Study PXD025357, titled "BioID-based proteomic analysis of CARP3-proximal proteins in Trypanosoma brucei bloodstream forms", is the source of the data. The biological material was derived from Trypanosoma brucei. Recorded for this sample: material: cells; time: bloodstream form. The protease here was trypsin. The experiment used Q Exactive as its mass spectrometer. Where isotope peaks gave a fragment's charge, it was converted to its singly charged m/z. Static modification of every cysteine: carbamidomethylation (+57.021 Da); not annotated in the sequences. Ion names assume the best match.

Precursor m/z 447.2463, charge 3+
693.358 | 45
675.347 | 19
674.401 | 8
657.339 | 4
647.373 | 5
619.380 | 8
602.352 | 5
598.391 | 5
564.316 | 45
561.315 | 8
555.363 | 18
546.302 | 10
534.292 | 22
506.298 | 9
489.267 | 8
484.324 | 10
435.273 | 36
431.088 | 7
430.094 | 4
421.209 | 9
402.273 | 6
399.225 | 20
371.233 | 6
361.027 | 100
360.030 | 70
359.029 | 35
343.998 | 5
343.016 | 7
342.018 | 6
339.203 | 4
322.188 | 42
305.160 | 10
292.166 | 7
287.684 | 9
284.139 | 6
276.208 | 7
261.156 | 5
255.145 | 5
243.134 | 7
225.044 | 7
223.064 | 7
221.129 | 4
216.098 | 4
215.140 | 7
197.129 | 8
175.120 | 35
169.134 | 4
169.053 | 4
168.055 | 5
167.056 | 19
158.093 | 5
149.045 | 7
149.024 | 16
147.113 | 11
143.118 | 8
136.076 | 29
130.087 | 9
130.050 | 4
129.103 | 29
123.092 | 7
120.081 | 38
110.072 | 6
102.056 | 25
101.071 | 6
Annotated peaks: {"y1": 175.12, "y2": 322.19, "y3": 435.27, "y4": 564.32, "y5": 693.36, "b2": 292.17, "b3": 421.21, "b4": 534.29, "b5": 647.37, "y1-NH3": 158.09, "y2-NH3": 305.16, "y4-H2O": 546.30, "y5-H2O": 675.35, "a4": 506.30, "a5": 619.38, "immonium E": 102.06, "immonium F": 120.08, "immonium Y": 136.08}
Best hit: YKELIEEIFR, probability 99%
Mods: none; Molecular formula: C63H98N14O18; Theoretical neutral mass: 1338.7184 Da; Intensity explained: 42%; Bond coverage: 8 of 9; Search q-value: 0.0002; Organism: Trypanosoma brucei; Residues whose order the peaks leave open: Y1-K2